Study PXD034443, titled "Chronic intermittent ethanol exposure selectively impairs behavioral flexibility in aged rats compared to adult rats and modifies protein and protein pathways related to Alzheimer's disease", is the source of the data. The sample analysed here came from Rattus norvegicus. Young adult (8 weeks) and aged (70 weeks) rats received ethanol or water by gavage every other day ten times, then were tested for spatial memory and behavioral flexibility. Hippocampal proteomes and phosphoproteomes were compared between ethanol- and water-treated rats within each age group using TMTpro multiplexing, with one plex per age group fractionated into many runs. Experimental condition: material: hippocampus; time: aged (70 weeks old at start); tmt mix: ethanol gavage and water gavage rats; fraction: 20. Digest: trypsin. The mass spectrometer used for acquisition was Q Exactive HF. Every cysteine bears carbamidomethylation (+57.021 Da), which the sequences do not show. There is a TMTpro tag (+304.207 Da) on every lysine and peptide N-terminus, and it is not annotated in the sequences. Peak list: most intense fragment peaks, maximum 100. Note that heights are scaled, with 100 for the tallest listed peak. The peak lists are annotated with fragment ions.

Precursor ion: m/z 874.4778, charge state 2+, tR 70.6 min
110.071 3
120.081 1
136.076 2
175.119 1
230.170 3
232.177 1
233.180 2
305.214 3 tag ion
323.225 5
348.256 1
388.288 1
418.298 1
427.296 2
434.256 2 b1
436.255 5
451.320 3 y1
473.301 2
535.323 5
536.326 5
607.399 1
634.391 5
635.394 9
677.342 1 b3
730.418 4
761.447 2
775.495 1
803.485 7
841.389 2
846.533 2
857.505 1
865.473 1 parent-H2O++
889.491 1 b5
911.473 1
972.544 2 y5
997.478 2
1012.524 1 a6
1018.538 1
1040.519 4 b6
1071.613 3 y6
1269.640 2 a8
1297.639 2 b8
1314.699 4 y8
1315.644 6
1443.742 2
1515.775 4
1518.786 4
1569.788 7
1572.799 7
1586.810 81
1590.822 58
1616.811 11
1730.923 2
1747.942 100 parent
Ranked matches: {"ENEVLEAWK with a sodium ion in place of a proton (+21.982 Da) (unlocalised)": 0.40}
Observed mass: 1746.941 Da